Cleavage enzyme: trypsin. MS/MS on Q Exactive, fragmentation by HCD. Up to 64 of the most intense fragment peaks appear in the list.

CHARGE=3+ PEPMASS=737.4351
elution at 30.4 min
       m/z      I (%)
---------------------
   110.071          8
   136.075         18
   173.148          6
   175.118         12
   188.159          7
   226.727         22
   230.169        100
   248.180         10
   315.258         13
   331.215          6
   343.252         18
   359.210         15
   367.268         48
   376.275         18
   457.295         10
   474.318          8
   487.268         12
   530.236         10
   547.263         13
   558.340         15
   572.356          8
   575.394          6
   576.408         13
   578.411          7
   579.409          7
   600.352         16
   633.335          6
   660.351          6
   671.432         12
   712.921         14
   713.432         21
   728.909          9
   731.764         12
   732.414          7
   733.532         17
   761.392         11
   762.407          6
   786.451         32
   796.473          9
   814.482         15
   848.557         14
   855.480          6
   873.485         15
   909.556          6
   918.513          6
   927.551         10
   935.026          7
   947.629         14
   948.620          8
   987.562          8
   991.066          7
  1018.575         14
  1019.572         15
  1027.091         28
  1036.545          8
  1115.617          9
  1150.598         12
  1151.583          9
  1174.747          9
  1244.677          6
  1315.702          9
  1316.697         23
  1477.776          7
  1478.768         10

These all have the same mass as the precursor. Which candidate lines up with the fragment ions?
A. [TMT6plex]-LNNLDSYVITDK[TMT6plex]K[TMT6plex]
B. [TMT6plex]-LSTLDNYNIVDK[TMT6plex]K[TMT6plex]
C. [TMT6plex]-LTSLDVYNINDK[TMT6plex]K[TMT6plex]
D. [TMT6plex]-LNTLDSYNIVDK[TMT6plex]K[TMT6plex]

The answer is D, [TMT6plex]-LNTLDSYNIVDK[TMT6plex]K[TMT6plex]. b and y ions with a match: 7 for A, 12 for B, 6 for C and 17 for D.

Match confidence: 99%
Peak annotations: 136.075 Imm-Y, 230.169 tag ion, 315.258 a1, 343.252 b1, 367.268 y2²⁺, 376.275 y1, 457.295 b2, 474.318 y4²⁺, 558.340 b3, 572.356 int(VDK[TMT6plex]), 671.432 b4, 712.921 y8²⁺, 731.764 precursor-NH3³⁺, 733.532 y2, 786.451 b5, 848.557 y3, 855.480 b6-H2O, 873.485 b6, 947.629 y4, 948.620 y4 13C, 1036.545 b7, 1150.598 b8, 1151.583 b8 13C, 1174.747 y6, 1477.776 b11, 1478.768 b11 13C
Probable co-eluting peptide: [TMT6plex]-EQLITIPMGSR, 2+, precursor 737.41. Ions: 175.118 y1, 487.268 b2, 547.263 y5, 600.352 b3, 660.351 y6, 713.432 b4, 761.392 y7, 814.482 b5, 987.562 y9, 1115.617 y10